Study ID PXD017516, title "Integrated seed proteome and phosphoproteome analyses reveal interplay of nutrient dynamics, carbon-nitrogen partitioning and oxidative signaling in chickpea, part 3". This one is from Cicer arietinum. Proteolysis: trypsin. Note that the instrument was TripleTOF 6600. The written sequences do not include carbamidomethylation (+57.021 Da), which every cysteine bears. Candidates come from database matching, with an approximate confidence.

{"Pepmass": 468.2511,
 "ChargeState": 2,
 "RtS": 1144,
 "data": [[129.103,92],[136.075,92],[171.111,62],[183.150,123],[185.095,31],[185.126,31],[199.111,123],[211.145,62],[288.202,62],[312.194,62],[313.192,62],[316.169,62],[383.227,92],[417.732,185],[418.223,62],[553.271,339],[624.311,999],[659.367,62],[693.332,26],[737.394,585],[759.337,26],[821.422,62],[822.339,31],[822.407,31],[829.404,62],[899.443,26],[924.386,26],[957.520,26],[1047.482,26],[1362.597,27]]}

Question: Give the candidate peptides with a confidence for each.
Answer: {"TPIAGYASR": "99%"}

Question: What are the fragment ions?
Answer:
mz,ion
136.08,imm(Y)
171.11,a2
183.15,internal-PI-CO
199.11,b2
211.15,internal-PI
312.19,b3
383.23,b4
417.73,y8++
553.27,y5
624.31,y6
737.39,y7

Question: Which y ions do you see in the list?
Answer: y5, y6, y7 and y8.

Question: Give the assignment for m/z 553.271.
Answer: You are looking at y5 at m/z 553.271, which corresponds to the last 5 residues (GYASR), charge 1+.

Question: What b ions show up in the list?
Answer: b2, b3 and b4.